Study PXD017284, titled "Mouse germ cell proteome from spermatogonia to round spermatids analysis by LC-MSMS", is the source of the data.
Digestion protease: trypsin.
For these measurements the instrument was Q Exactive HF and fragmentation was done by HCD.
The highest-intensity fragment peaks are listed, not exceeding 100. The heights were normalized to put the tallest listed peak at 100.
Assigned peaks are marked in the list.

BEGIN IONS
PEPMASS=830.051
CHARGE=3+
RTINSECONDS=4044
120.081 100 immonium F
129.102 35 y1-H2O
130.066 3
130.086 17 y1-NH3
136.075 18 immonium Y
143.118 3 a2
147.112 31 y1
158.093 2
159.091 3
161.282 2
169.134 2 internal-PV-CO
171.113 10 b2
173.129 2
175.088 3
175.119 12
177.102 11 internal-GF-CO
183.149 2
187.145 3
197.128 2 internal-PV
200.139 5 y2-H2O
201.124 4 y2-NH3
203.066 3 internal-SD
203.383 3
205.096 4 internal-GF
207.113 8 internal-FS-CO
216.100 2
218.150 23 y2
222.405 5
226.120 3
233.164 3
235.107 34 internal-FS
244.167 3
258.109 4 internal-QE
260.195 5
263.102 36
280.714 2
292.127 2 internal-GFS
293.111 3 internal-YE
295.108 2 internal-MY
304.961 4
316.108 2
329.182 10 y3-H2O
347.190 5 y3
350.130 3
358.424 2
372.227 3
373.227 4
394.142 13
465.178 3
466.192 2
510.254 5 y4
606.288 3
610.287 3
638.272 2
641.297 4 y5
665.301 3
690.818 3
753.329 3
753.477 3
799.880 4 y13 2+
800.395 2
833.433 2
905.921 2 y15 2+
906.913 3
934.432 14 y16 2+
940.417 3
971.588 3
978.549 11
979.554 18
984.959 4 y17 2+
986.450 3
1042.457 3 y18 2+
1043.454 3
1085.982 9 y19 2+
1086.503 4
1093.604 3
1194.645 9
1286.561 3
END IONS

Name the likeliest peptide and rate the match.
{"LGFSDTGPDNRPVSFQEMYEAK": 0.99}